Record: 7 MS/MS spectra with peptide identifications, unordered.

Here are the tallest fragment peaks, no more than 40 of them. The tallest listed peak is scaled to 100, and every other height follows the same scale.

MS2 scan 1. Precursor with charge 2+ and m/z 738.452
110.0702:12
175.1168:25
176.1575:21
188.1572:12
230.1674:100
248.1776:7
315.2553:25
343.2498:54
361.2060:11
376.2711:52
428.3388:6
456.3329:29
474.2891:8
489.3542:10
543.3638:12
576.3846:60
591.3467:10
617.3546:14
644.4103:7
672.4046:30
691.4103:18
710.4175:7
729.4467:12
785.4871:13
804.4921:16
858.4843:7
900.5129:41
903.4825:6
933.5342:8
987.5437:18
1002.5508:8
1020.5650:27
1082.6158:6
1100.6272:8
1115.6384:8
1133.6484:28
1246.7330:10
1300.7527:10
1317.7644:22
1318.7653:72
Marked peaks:
376.2711 → y1
489.3542 → y2
576.3846 → y3
691.4103 → y4
804.4921 → y5
933.5342 → y6
1020.5650 → y7
1133.6484 → y8
343.2498 → b1
456.3329 → b2
543.3638 → b3
672.4046 → b4
785.4871 → b5
900.5129 → b6
987.5437 → b7
1100.6272 → b8
1002.5508 → y7-18
1115.6384 → y8-18
1082.6158 → b8-18
315.2553 → a1
428.3388 → a2
644.4103 → a4
729.4467 → precursor-18^2
230.1674 → whole tag
ID: (tmt)-LLSEIDSIK(tmt) (confidence 99%)
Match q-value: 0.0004 | Taxon: Nematostella vectensis

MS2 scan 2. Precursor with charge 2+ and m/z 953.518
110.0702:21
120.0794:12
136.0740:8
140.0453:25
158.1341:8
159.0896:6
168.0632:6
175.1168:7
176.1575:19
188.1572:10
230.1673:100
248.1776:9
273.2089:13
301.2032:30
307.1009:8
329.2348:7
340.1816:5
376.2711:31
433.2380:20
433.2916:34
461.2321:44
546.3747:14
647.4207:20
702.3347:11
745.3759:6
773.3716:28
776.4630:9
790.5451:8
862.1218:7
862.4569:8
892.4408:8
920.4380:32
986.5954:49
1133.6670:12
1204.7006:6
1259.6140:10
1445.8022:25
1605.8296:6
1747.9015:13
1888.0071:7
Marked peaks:
376.2711 → y1
433.2916 → y2
546.3747 → y3
647.4207 → y4
776.4630 → y5
986.5954 → y7
1133.6670 → y8
1204.7006 → y9
1445.8022 → y12
1605.8296 → y13
301.2032 → b1
461.2321 → b2
702.3347 → b5
773.3716 → b6
920.4380 → b7
1259.6140 → b10
273.2089 → a1
433.2380 → a2
745.3759 → a6
892.4408 → a7
340.1816 → PLE internal
120.0794 → Imm-F
230.1673 → whole tag
ID: (tmt)-AC(cam)PGSAFPLETLGK(tmt) (confidence 90%)
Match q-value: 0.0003 | Taxon: Nematostella vectensis

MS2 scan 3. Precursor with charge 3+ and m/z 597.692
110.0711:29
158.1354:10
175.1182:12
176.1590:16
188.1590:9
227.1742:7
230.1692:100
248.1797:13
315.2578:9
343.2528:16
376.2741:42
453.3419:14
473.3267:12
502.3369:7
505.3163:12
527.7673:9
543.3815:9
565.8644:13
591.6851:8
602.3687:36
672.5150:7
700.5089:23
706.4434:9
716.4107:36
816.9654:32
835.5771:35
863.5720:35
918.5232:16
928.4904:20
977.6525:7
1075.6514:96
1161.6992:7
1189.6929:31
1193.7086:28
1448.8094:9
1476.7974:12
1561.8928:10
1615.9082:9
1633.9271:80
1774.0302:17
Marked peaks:
376.2741 → y1
505.3163 → y2
602.3687 → y3
716.4107 → y4
928.4904 → y6
1448.8094 → y8
343.2528 → b1
700.5089 → b2
863.5720 → b3
1075.6514 → b5
1189.6929 → b6
315.2578 → a1
672.5150 → a2
835.5771 → a3
1161.6992 → a6
591.6851 → precursor-18^3
230.1692 → whole tag
ID: (tmt)-IK(tmt)YPDNPEK(tmt) (confidence 99%)
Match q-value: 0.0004 | Taxon: Nematostella vectensis

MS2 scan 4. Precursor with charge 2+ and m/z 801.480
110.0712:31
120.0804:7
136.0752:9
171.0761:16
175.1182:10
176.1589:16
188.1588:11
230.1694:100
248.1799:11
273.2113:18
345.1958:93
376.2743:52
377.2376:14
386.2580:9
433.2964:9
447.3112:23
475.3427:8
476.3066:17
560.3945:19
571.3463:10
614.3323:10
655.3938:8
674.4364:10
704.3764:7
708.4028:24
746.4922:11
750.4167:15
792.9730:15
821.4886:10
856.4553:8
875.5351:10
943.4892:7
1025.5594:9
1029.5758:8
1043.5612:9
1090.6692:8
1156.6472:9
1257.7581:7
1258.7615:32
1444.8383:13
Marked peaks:
376.2743 → y1
447.3112 → y2
560.3945 → y3
746.4922 → y5
875.5351 → y6
1257.7581 → y10
345.1958 → b1
614.3323 → b4
856.4553 → b6
943.4892 → b7
230.1694 → whole tag
ID: (tmt)-DPATIESVLAK(tmt) (confidence 99%)
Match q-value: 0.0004 | Taxon: Nematostella vectensis

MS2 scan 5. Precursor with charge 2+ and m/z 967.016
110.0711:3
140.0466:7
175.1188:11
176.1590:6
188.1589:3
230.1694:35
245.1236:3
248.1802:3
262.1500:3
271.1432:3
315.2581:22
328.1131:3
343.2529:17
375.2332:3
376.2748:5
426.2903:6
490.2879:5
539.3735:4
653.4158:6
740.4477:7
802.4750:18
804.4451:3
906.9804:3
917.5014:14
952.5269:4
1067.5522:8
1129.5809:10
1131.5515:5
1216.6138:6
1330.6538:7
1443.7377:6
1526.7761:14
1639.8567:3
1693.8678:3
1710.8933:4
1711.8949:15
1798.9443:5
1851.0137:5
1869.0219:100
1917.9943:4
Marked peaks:
175.1188 → y1
262.1500 → y2
375.2332 → y3
802.4750 → y7
917.5014 → y8
1129.5809 → y10
1216.6138 → y11
1330.6538 → y12
1443.7377 → y13
343.2529 → b1
490.2879 → b2
804.4451 → b5
1131.5515 → b8
245.1236 → y2-17
1526.7761 → y14-64
426.2903 → b2-64
539.3735 → b3-64
653.4158 → b4-64
740.4477 → b5-64
952.5269 → b7-64
1067.5522 → b8-64
315.2581 → a1
328.1131 → PDD internal
230.1694 → whole tag
ID: (tmt)-IM(ox)LNSPDDVQSIISR (confidence 99%)
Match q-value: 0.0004 | Taxon: Nematostella vectensis

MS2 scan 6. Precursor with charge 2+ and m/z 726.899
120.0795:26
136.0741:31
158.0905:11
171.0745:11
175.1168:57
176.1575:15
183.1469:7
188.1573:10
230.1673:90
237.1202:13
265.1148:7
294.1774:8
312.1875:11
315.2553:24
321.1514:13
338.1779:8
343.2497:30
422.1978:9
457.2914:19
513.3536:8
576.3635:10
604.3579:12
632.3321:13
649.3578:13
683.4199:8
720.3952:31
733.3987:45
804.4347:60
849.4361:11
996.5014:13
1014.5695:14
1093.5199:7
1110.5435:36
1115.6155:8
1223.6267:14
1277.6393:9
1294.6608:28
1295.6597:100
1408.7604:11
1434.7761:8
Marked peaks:
175.1168 → y1
338.1779 → y2
649.3578 → y5
720.3952 → y6
849.4361 → y7
996.5014 → y8
1110.5435 → y9
343.2497 → b1
457.2914 → b2
604.3579 → b3
733.3987 → b4
804.4347 → b5
1014.5695 → b7
1115.6155 → b8
158.0905 → y1-17
321.1514 → y2-17
422.1978 → y3-17
632.3321 → y5-17
1093.5199 → y9-17
315.2553 → a1
576.3635 → a3
237.1202 → TY-28 internal
265.1148 → TY internal
294.1774 → PLT-18 internal
312.1875 → PLT internal
120.0795 → Imm-F
136.0741 → Imm-Y
230.1673 → whole tag
ID: (tmt)-LNFEAPLTYR (confidence 99%)
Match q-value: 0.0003 | Taxon: Nematostella vectensis

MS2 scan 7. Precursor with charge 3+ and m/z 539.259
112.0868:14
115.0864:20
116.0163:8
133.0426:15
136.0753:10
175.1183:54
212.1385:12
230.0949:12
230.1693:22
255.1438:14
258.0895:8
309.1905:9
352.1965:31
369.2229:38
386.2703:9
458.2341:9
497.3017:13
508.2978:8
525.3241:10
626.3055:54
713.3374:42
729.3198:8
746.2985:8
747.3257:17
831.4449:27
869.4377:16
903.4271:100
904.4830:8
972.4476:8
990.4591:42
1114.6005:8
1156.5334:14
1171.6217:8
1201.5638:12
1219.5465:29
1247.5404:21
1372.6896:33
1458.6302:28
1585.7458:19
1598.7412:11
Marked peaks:
175.1183 → y1
369.2229 → y3
626.3055 → y5
713.3374 → y6
386.2703 → b1
903.4271 → b5
990.4591 → b6
1247.5404 → b8
255.1438 → y2-17
352.1965 → y3-17
497.3017 → b2-17
972.4476 → b6-18
1219.5465 → a8
230.0949 → PC(cam)-28 internal
258.0895 → PC(cam) internal
112.0868 → Imm-R-17
133.0426 → Imm-C(cam)
230.1693 → whole tag
ID: (tmt)-RQC(cam)NDSPC(cam)PPR (confidence 99%)
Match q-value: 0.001 | Taxon: Nematostella vectensis

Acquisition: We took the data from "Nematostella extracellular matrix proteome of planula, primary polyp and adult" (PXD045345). Biological source: Nematostella vectensis. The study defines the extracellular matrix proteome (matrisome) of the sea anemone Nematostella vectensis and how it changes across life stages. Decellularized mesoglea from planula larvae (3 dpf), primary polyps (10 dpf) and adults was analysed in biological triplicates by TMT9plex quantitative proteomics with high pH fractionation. The sample was digested using trypsin. The instrument used was Q Exactive.